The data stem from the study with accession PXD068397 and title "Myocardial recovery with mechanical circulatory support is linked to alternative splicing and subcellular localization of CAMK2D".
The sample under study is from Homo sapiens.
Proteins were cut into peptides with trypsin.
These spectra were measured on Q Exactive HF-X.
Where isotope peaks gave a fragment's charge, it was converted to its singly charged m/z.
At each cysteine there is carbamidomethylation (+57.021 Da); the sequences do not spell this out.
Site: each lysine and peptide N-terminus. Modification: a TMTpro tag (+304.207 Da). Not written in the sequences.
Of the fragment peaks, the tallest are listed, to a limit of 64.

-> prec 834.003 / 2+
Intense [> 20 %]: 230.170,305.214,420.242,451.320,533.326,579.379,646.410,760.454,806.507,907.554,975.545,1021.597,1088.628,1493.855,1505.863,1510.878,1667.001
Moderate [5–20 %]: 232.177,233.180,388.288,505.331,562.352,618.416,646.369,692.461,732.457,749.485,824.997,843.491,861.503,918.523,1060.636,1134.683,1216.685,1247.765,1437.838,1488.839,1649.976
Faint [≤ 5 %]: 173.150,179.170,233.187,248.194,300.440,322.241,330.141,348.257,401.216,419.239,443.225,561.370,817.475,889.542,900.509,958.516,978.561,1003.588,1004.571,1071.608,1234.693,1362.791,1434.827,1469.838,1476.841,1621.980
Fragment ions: y1 at 451.320 | y2 at 579.379 | y3 at 692.461 | y4 at 749.485 | y5 at 806.507 | y6 at 907.554 | y7 at 1021.597 | y8 at 1134.683 | y9 at 1247.765 | b1 at 420.242 | b2 at 533.326 | b3 at 646.410 | b4 at 760.454 | b5 at 861.503 | b6 at 918.523 | b7 at 975.545 | b8 at 1088.628 | b9 at 1216.685 | y2-H2O at 561.370 | y2-NH3 at 562.352 | y4-NH3 at 732.457 | y6-H2O at 889.542 | y7-H2O at 1003.588 | y7-NH3 at 1004.571 | b5-H2O at 843.491 | b6-H2O at 900.509 | b7-NH3 at 958.516 | b8-NH3 at 1071.608 | a2 at 505.331 | a3 at 618.416 | a8 at 1060.636 | parent-H2O 2+ at 824.997 | parent at 1667.001 | internal-NTGG at 330.141 | whole tag at 305.214
Plausible peptides: {"DLLNTGGIQK": "secure, 99%"}
Monoisotopic mass: 1665.9911 Da
Bond coverage: 9 of 9
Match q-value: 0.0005
Precursor neutral mass: 1665.991 Da
Order not fixed by the main ion series: none